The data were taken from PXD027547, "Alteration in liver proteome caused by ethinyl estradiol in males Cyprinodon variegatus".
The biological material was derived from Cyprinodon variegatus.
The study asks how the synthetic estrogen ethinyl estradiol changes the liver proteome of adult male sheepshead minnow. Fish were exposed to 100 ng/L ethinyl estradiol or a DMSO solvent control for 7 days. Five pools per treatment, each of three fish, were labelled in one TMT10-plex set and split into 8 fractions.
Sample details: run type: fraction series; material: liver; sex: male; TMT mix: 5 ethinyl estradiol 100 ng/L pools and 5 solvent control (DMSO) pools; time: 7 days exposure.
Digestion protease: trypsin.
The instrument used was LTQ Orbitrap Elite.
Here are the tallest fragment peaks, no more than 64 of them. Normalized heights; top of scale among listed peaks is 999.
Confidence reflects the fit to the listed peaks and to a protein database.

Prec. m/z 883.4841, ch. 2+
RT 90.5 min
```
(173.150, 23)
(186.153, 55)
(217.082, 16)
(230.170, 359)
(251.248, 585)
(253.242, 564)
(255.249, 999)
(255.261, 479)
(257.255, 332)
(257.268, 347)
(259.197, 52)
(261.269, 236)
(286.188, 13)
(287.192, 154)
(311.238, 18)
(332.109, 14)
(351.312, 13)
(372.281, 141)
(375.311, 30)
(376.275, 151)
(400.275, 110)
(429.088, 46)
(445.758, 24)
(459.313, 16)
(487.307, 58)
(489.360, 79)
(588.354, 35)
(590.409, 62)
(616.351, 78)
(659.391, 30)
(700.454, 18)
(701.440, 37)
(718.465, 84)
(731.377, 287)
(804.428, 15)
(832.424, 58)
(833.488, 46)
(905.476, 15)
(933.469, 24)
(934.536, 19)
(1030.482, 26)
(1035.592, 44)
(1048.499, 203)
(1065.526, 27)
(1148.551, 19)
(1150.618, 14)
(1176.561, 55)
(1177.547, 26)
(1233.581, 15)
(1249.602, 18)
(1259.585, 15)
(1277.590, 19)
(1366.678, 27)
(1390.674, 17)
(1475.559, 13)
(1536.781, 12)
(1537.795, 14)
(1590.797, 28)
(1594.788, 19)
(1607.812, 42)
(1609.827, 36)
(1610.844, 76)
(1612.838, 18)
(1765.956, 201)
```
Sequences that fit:
1. (tmt)-GLSEDTTDQTLK(tmt), very strong, 99%
Elemental formula: C69[13C]8H130N16[15N]2O28
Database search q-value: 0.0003
Protein: Nucleolin (A0A3Q2CX89)
Order not shown by the fragments: none
Fragment matches:
cleaved tag	230.170
a1	259.197
b1	287.192
int SED	332.109
a2	372.281
y1	376.275
b2	400.275
a3	459.313
b3	487.307
y2	489.360
a4	588.354
y3	590.409
b4	616.351
y4-H2O	700.454
y4-NH3	701.440
y4	718.465
b5	731.377
a6	804.428
b6	832.424
y5	833.488
a7	905.476
b7	933.469
y6	934.536
b8-H2O	1030.482
y7	1035.592
b8	1048.499
y8	1150.618
b9	1176.561
a10	1249.602
b10-H2O	1259.585
b10	1277.590
y10	1366.678
b11	1390.674
p	1765.956